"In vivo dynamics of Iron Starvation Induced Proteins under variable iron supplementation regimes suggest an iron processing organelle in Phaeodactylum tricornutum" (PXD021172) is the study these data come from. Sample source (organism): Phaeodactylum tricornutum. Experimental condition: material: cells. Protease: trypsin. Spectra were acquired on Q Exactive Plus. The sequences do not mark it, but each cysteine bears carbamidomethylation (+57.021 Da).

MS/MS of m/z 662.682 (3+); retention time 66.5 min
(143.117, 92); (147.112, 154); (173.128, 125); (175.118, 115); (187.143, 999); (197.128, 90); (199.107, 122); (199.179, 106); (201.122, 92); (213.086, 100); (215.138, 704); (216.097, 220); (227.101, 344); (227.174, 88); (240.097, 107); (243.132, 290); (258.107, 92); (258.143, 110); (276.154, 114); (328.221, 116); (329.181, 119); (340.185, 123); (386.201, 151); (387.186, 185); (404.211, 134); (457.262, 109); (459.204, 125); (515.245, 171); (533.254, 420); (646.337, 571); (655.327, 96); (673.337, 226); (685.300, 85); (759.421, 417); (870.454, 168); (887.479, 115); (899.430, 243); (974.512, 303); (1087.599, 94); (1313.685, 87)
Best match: TLLETDPELSQLIEQEK (very strong, 99%)
Modifications: none
Elemental formula: C86H144N20O33
Monoisotopic mass: 1985.0205 Da
Share of listed intensity explained: 96%
Cleavages seen: 13 of 16
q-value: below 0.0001
From protein: Serine hydroxymethyltransferase-like domain-containing protein (PTTT1_LOCUS3760, A0A8J9WYX8)
Order not fixed by the main ion series: T1-L2, T5-D6, P7-E8
Fragment ions: 187.14 = a(2)+; 215.14 = b(2)+; 646.34 = y(5)+; 533.25 = y(4)+; 759.42 = y(6)+; 227.10 = internal PE; 974.51 = y(8)+; 243.13 = internal LE; 899.43 = b(8)+; 673.34 = b(6)+; 216.10 = internal SQ; 387.19 = y(3)-NH3+; 515.25 = y(4)-H2O+; 870.45 = y(7)-NH3+; 147.11 = y(1)+; 386.20 = y(3)-H2O+; 404.21 = y(3)+; 173.13 = internal LS-CO; 459.20 = internal LETD; 340.19 = internal PEL; 199.11 = internal PE-CO; 329.18 = internal LSQ; 328.22 = b(3)+; 887.48 = y(7)+; 276.15 = y(2)+; 258.14 = y(2)-H2O+; 457.26 = b(4)+; 240.10 = internal EQ-H2O; 199.18 = internal LL-CO; 213.09 = internal DP; 655.33 = b(6)-H2O+; 1087.60 = y(9)+; 258.11 = internal EQ; 201.12 = internal LS; 197.13 = b(2)-H2O+; 227.17 = internal LL; 1313.69 = y(11)+